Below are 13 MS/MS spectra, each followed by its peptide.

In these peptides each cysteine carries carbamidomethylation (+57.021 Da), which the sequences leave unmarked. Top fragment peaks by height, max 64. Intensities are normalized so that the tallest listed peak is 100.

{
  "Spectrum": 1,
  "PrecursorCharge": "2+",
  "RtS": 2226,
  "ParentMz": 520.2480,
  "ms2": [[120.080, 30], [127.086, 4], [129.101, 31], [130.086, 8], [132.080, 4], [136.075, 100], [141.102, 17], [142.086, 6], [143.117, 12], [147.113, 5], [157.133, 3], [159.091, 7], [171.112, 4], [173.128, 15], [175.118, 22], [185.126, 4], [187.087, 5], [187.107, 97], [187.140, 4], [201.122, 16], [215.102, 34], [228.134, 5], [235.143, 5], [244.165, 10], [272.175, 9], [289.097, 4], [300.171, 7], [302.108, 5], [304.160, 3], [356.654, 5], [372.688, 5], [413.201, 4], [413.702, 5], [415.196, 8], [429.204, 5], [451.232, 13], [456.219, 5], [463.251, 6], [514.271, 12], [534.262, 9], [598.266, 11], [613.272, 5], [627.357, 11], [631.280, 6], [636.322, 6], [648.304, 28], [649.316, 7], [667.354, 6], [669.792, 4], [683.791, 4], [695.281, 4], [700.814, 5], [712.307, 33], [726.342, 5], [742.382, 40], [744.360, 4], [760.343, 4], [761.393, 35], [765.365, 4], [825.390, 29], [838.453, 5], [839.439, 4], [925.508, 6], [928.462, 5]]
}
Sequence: DVLNM[+15.9949]FER (prob. 99%)
Annotation: 187.107: a(2), 761.393: y(6)-CH4SO, 215.102: b(2), 712.307: y(5), 120.080: immonium F, 825.390: y(6), 648.304: y(5)-CH4SO, 175.118: y(1), 451.232: y(3), 598.266: y(4), 534.262: y(4)-CH4SO, 356.654: y(5)^2, 413.201: y(6)^2, 695.281: y(5)-NH3, 304.160: y(2)

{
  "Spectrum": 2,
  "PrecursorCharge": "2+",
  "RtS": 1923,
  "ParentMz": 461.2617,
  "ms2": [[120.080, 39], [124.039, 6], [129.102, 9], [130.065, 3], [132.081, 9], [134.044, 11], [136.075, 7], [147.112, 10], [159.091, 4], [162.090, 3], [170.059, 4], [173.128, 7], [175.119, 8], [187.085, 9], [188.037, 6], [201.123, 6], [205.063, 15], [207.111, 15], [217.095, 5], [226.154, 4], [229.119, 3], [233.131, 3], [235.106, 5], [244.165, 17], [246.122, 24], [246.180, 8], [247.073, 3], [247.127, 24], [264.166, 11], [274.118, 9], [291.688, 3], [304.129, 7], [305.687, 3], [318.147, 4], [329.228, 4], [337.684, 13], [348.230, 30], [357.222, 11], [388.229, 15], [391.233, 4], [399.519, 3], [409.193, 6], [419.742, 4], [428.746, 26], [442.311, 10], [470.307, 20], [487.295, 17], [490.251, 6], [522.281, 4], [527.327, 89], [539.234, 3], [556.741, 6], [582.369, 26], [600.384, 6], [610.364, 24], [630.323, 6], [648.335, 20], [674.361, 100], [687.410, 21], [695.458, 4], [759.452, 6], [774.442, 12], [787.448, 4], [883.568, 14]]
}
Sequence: FSSLVGGVR (prob. 99%)
Annotation: 120.080: immonium F, 687.410: y(7), 648.335: b(7), 487.295: y(5), 207.111: a(2), 388.229: y(4), 774.442: y(8), 175.119: y(1), 304.129: b(3)-H2O, 630.323: b(7)-H2O, 600.384: y(6), 235.106: b(2), 217.095: b(2)-H2O

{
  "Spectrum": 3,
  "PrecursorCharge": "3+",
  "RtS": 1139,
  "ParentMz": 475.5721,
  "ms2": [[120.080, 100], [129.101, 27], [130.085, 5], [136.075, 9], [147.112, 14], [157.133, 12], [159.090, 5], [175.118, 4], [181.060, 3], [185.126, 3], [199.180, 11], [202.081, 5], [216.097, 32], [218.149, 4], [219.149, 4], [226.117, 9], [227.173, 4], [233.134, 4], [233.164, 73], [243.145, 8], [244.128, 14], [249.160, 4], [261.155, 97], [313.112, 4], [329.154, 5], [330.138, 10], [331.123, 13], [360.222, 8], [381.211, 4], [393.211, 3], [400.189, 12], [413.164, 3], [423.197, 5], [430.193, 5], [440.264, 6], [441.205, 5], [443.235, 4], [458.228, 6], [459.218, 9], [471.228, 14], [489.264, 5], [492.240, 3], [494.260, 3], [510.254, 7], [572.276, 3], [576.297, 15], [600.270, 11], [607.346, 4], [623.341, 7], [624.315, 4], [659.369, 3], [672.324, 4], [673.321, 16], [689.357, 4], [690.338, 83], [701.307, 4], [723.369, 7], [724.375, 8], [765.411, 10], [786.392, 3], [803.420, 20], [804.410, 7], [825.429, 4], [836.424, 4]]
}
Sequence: RGDAAETTIEYAK (prob. 90%)
Annotation: 129.101: y(1)-H2O, 673.321: a(7), 471.228: b(5), 147.112: y(1), 400.189: b(4), 600.270: b(6), 136.075: immonium Y, 724.375: y(6), 623.341: y(5), 510.254: y(4), 458.228: b(9)^2, 130.085: y(1)-NH3, 329.154: b(3), 218.149: y(2), 443.235: a(5), 701.307: b(7), 381.211: y(3), 825.429: y(7), 492.240: y(4)-H2O, 572.276: a(6)

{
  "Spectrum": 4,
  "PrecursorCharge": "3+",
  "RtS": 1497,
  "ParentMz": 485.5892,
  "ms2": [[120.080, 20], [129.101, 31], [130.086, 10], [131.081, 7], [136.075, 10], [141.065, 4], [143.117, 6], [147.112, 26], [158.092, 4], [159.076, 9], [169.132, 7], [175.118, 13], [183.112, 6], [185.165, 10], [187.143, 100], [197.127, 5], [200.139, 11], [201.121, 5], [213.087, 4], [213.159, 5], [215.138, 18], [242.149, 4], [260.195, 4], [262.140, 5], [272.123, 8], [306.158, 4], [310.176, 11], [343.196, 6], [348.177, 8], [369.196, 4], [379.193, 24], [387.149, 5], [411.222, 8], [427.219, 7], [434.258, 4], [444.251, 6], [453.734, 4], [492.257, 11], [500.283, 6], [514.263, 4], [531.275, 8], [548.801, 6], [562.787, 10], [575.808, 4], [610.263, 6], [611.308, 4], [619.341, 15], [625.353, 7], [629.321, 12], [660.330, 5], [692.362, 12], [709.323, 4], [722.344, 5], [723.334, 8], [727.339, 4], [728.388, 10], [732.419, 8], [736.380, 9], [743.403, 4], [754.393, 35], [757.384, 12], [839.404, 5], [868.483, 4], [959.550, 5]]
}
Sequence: ASEAHNLLANSSIK (prob. 99%)
Annotation: 129.101: y(1)-H2O, 147.112: y(1), 619.341: y(6), 692.362: y(13)^2, 310.176: y(6)^2, 130.086: y(1)-NH3, 159.076: b(2), 723.334: b(7), 732.419: y(7), 531.275: y(5)-NH3, 131.081: a(2), 548.801: y(10)^2, 610.263: b(6), 959.550: y(9), 260.195: y(2), 434.258: y(4), 141.065: b(2)-H2O, 575.808: y(11)-NH3^2

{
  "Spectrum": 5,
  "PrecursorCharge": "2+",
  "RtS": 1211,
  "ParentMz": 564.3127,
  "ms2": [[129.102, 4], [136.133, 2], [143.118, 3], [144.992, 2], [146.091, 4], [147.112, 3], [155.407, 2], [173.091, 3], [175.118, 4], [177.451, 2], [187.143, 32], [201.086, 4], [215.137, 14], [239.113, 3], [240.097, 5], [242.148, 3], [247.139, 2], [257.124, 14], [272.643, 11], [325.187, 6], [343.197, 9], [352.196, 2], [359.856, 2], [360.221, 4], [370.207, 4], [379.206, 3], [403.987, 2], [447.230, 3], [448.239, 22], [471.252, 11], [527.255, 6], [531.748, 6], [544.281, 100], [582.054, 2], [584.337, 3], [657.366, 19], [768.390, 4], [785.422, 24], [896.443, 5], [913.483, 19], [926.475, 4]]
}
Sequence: TLQQIPGQSR (prob. 99%)
Annotation: 544.281: y(5), 187.143: a(2), 785.422: y(7), 448.239: y(8)-H2O^2, 913.483: y(8), 657.366: y(6), 215.137: b(2), 257.124: int. QQ, 471.252: b(4), 272.643: y(5)^2, 343.197: b(3), 527.255: y(5)-NH3, 325.187: b(3)-H2O, 896.443: y(8)-NH3, 370.207: int. LQQ, 768.390: y(7)-NH3, 175.118: y(1), 584.337: b(5), 447.230: y(4), 242.148: int. LQ

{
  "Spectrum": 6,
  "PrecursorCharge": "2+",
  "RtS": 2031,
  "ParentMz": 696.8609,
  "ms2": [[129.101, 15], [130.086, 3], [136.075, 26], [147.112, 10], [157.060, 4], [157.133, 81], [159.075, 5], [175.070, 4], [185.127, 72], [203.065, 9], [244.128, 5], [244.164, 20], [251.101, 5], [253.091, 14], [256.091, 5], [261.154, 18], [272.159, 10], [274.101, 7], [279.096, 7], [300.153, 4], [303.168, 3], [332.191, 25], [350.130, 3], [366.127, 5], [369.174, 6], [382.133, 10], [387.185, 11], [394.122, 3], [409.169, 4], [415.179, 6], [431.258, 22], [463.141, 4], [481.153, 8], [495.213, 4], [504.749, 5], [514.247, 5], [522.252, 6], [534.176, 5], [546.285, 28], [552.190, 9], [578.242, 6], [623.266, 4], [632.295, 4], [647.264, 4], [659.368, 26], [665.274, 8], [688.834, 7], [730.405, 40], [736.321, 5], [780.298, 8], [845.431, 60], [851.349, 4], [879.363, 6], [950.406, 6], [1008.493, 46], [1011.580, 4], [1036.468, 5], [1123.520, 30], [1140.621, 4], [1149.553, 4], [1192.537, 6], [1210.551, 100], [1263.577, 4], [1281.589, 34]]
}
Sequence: DHELQIADNIPK (prob. 90%)
Annotation: 244.164: y(2), 129.101: y(1)-H2O, 253.091: b(2), 147.112: y(1), 382.133: b(3), 1036.468: b(9), 1140.621: y(10), 1149.553: b(10), 623.266: b(5), 1011.580: y(9), 495.213: b(4), 130.086: y(1)-NH3

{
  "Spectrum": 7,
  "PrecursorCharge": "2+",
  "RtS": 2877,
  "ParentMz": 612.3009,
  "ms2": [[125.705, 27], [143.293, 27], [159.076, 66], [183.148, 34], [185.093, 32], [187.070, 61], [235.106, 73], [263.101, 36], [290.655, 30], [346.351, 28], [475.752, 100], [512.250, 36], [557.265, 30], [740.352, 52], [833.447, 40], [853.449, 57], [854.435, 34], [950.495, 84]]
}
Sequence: DASPLEVSFMK (prob. 99%)
Annotation: 475.752: y(8)^2, 950.495: y(8), 235.106: int. SF, 159.076: a(2), 187.070: b(2), 853.449: y(7), 740.352: y(6), 512.250: y(4), 185.093: int. SP

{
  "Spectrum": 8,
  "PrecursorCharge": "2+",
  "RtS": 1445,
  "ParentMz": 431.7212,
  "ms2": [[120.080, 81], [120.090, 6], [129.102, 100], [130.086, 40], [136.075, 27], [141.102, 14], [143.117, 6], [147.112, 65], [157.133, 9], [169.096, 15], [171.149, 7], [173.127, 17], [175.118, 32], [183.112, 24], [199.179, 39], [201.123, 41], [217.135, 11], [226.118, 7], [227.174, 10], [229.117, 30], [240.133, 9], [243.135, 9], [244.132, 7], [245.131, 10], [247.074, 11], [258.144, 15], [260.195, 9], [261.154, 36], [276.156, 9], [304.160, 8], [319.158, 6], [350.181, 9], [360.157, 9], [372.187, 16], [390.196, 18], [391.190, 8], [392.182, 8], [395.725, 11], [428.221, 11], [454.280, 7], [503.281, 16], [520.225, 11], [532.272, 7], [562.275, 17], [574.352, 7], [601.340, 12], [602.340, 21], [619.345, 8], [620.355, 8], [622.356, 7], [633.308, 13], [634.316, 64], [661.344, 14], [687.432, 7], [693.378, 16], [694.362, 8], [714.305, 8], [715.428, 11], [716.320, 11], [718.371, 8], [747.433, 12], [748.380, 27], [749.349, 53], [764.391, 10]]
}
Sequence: LDMLENK (prob. 99%)
Annotation: 129.102: y(1)-H2O, 147.112: y(1), 634.316: y(5), 749.349: y(6), 201.123: a(2), 130.086: y(1)-NH3, 261.154: y(2), 229.117: b(2), 390.196: y(3), 372.187: y(3)-H2O, 503.281: y(4), 716.320: b(6), 243.135: y(4)-H2O^2, 360.157: b(3)

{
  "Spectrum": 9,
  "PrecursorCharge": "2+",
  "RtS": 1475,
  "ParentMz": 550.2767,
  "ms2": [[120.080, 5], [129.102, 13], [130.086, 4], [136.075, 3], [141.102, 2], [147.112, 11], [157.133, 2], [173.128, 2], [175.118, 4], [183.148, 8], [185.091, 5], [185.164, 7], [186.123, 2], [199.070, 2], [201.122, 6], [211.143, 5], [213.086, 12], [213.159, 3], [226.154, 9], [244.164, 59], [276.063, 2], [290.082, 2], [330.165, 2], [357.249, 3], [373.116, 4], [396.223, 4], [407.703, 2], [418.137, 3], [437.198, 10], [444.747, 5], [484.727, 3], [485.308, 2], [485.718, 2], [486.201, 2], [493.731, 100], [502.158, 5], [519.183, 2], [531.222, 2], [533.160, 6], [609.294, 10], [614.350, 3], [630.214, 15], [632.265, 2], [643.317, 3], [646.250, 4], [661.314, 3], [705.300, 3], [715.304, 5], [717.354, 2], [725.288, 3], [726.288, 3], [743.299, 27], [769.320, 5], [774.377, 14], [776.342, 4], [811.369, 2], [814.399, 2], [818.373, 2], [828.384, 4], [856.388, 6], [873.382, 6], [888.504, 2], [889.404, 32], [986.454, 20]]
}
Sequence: LPDCEQIPK (prob. 99%)
Annotation: 493.731: y(8)^2, 244.164: y(2), 889.404: y(7), 743.299: b(6), 986.454: y(8), 630.214: int. PDCEQ, 774.377: y(6), 129.102: y(1)-H2O, 213.086: int. PD, 147.112: y(1), 226.154: y(2)-H2O, 183.148: a(2), 856.388: b(7), 533.160: int. DCEQ, 211.143: b(2), 185.091: int. PD-CO, 502.158: int. PDCE, 715.304: a(6), 828.384: a(7), 373.116: int. PDC, 130.086: y(1)-NH3, 418.137: int. CEQ, 357.249: y(3), 484.727: y(8)-H2O^2, 614.350: y(5), 725.288: b(6)-H2O, 276.063: int. DC, 531.222: int. CEQI, 290.082: int. CE, 485.308: y(4), 486.201: b(4)

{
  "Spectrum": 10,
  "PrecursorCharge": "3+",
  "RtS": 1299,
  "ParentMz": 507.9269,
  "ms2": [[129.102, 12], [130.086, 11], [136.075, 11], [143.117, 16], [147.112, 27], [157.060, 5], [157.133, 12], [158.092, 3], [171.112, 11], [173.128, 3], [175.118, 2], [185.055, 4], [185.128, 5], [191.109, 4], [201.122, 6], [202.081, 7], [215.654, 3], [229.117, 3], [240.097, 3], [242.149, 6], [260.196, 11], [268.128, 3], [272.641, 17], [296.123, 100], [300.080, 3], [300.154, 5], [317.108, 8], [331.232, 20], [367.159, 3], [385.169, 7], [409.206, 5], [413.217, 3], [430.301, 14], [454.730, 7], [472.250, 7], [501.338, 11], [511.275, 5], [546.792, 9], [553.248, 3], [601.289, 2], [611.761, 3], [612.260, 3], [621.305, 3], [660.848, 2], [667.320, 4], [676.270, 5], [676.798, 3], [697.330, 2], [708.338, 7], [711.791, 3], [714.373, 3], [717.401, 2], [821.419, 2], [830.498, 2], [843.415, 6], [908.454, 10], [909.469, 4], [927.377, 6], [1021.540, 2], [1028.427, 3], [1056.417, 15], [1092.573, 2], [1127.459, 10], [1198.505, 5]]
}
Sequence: SNDIALSISHAHEK (prob. 99%)
Annotation: 147.112: y(1), 129.102: y(1)-H2O, 130.086: y(1)-NH3, 908.454: y(8), 546.792: y(10)^2, 317.108: b(3), 202.081: b(2), 454.730: y(8)^2, 708.338: y(6), 511.275: y(9)^2, 300.154: int. DIA, 185.055: b(2)-NH3, 300.080: b(3)-NH3, 413.217: y(3), 621.305: y(5), 660.848: y(12)^2, 821.419: y(7), 1092.573: y(10), 1021.540: y(9)

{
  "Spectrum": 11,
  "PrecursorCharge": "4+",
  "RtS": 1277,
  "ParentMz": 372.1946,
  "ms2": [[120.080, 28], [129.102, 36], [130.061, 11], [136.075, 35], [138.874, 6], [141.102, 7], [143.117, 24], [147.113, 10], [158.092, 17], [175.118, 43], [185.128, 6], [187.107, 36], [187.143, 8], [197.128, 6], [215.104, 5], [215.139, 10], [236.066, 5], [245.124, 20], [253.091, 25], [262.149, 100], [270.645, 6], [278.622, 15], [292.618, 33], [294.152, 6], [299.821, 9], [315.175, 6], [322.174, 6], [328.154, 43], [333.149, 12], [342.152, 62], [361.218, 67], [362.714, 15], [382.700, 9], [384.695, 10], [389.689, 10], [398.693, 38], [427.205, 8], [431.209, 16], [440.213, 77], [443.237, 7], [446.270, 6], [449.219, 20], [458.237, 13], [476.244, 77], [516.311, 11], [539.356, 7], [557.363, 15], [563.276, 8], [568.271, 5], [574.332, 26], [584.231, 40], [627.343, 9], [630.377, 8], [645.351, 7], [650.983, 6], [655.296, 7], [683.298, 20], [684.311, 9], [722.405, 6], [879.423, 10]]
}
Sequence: DHHGHVLTIDVSR (prob. 99%)
Annotation: 262.149: y(2), 476.244: y(4), 440.213: b(8)-H2O^2, 361.218: y(3), 342.152: b(6)^2, 175.118: y(1), 584.231: b(5), 398.693: b(7)^2, 187.107: int. VS, 292.618: b(5)^2, 253.091: b(2), 449.219: b(8)^2, 683.298: b(6), 245.124: y(2)-NH3, 158.092: y(1)-NH3, 458.237: y(4)-H2O, 333.149: b(6)-H2O^2, 879.423: b(8)-H2O, 215.139: int. LT, 389.689: b(7)-H2O^2, 187.143: int. LT-CO, 563.276: b(10)^2, 197.128: int. LT-H2O, 215.104: int. DV

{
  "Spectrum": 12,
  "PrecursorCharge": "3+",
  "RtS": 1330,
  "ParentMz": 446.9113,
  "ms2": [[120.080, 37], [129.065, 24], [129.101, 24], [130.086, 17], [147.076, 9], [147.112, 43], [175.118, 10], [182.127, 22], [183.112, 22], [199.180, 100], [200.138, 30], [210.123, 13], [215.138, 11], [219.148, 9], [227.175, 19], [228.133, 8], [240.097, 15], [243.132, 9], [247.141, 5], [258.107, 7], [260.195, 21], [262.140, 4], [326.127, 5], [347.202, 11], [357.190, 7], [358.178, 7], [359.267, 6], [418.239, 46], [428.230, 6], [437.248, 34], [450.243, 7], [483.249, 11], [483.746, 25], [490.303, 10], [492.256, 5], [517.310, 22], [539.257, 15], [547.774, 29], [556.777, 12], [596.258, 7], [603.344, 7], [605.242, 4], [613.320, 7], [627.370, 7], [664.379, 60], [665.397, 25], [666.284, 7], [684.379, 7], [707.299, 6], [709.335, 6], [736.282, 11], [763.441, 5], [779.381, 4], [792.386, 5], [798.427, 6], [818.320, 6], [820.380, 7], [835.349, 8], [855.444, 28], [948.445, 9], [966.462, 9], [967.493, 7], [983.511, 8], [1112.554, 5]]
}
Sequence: IIEQGNGHMVLK (prob. 99%)
Annotation: 199.180: a(2), 147.112: y(1), 547.774: y(10)-H2O^2, 855.444: y(8), 483.746: y(9)-NH3^2, 129.101: y(1)-H2O, 260.195: y(2), 227.175: b(2), 130.086: y(1)-NH3, 556.777: y(10)^2, 490.303: y(4), 983.511: y(9), 613.320: y(11)^2, 684.379: y(6), 627.370: y(5), 428.230: y(8)^2, 798.427: y(7), 359.267: y(3), 326.127: int. GHM, 1112.554: y(10), 492.256: y(9)^2

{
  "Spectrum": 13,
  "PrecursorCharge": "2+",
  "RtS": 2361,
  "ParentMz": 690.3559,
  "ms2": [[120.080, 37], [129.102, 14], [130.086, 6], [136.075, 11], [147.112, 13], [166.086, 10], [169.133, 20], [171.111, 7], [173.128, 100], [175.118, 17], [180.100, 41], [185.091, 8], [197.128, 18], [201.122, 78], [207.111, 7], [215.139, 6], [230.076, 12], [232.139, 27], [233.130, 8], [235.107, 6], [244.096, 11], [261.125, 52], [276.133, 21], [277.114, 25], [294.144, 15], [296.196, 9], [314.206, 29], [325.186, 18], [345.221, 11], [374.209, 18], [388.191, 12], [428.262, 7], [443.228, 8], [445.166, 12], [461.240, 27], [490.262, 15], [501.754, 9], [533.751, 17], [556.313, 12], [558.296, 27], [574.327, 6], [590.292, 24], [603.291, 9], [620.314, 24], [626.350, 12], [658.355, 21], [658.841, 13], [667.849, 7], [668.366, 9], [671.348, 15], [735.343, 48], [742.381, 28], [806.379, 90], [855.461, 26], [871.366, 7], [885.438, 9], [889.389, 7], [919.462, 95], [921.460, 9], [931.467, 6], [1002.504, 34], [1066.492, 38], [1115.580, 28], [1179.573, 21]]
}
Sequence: TVLM[+15.9949]LADQM[+15.9949]IGR (prob. 99%)
Annotation: 173.128: a(2), 919.462: y(8), 806.379: y(7), 201.122: b(2), 261.125: int. LM[+15.9949], 735.343: y(6), 1066.492: y(9), 1002.504: y(9)-CH4SO, 314.206: b(3), 742.381: b(7)-H2O, 1115.580: y(10)-CH4SO, 461.240: b(4), 558.296: y(10)-CH4SO^2, 232.139: y(2), 855.461: y(8)-CH4SO, 590.292: y(10)^2, 620.314: y(5), 658.355: precursor-CH4SO^2, 1179.573: y(10), 374.209: int. LM[+15.9949]L, 175.118: y(1), 533.751: y(9)^2, 671.348: y(6)-CH4SO, 556.313: b(5)-H2O, 345.221: y(3), 296.196: b(3)-H2O, 501.754: y(9)-CH4SO^2, 603.291: y(5)-NH3, 233.130: int. LM[+15.9949]-CO, 443.228: b(4)-H2O, 171.111: int. IG, 428.262: y(4)-CH4SO, 574.327: b(5)

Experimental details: The material is from Caenorhabditis elegans. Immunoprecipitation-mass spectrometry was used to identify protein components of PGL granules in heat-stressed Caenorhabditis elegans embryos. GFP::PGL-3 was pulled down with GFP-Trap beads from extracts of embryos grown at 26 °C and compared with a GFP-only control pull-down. Experimental condition: material: embryos; treatment: heat stress (26 °C); extract: GFP-Trap immunoprecipitation. Proteolysis: trypsin. MS instrument: Orbitrap Exploris 480 | fragmentation: HCD.